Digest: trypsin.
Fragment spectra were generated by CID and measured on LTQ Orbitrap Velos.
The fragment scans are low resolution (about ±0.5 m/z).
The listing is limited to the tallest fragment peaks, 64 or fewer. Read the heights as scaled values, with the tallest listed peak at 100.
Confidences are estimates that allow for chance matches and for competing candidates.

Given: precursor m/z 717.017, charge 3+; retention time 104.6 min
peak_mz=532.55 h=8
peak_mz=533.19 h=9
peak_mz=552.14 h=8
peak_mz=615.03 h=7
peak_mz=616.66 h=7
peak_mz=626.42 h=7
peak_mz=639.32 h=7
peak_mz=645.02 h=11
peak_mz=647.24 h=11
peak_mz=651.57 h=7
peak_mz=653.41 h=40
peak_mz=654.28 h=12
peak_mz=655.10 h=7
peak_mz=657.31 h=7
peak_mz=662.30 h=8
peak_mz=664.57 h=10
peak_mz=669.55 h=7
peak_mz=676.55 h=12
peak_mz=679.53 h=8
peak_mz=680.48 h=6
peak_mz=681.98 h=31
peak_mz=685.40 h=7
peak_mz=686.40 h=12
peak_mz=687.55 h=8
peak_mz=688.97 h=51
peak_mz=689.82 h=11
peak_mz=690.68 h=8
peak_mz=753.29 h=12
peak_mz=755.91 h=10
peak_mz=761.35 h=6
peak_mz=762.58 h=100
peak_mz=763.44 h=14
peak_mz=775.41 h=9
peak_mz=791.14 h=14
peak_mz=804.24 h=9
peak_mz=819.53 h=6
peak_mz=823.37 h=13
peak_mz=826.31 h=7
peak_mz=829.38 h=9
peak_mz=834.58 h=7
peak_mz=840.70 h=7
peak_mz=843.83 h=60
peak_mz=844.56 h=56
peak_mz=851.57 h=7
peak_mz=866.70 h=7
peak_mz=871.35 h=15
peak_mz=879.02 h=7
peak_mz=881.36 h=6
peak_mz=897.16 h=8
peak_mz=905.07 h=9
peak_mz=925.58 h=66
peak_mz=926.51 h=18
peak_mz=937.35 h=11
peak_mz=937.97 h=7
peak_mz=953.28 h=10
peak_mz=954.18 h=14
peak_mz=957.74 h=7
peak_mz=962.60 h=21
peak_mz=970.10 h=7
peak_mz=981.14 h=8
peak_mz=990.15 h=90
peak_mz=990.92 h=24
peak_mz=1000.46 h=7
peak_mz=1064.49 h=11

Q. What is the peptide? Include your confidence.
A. AVEYYFASDASAVIEHTNR[Label:13C(6)], probability 0.99

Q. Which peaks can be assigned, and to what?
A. 533.19 y(4)+, 626.42 b(5)+, 653.41 y(12)++, 662.30 y(5)+, 688.97 y(13)++, 762.58 y(14)++, 775.41 y(6)+, 843.83 y(15)++, 925.58 y(16)++, 990.15 y(17)++

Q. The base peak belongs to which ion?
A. What appears at m/z 762.58 is y(14)++, namely the last 14 residues (FASDASAVIEHTNR), charge 2+.